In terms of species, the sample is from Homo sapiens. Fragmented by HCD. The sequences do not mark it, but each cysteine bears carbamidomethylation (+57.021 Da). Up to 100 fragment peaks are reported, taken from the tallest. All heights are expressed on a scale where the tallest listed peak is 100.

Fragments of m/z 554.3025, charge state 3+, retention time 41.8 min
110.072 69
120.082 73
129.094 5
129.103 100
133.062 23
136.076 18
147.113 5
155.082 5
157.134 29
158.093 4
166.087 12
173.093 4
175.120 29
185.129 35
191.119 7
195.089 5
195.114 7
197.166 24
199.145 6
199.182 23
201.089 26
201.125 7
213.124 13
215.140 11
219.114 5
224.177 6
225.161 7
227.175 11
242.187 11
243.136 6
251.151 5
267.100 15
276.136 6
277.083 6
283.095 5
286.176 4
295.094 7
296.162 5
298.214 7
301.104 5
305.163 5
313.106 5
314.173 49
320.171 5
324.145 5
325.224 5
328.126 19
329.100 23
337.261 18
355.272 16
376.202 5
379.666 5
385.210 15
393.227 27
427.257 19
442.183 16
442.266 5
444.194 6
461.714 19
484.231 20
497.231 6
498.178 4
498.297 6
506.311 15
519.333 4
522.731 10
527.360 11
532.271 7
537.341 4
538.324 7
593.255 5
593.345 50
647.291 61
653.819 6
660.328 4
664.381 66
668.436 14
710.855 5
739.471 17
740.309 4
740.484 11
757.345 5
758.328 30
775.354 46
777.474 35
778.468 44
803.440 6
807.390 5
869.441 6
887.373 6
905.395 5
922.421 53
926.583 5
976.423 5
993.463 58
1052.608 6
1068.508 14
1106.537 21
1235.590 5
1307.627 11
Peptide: KLIAEIAFQYRHGD - 0.99
Monoisotopic mass: 1659.8733 Da | Error: +7.4 ppm | Intensity explained: 45% | Bond coverage: 10 of 13 | Taxon: Homo sapiens | Neutral mass: 1659.886 Da | Residues the ladder does not order: K1-L2, H12-D14
Fragment assignments: 120.08 (immonium F) | 110.07 (immonium H) | 647.29 (y(5)) | 993.46 (y(8)) | 922.42 (y(7)) | 314.17 (int. IAE) | 775.35 (y(6)) | 758.33 (y(6)-NH3) | 1106.54 (y(9)) | 484.23 (y(4)) | 461.71 (y(7)++) | 328.13 (y(3)) | 427.26 (int. LIAE) | 136.08 (immonium Y) | 337.26 (b(3)-H2O) | 739.47 (b(7)) | 355.27 (b(3)) | 385.21 (int. AEIA) | 668.44 (b(6)) | 242.19 (b(2)) | 225.16 (b(2)-NH3) | 298.21 (int. LIA) | 538.32 (b(5)-NH3) | 497.23 (y(8)++) | 224.18 (b(2)-H2O) | 653.82 (y(11)++) | 379.67 (y(6)-NH3++) | 905.40 (y(7)-NH3) | 757.35 (y(6)-H2O) | 976.42 (y(8)-NH3) | 296.16 (int. IAE-H2O) | 324.15 (y(5)++) | 1235.59 (y(10)) | 537.34 (b(5)-H2O)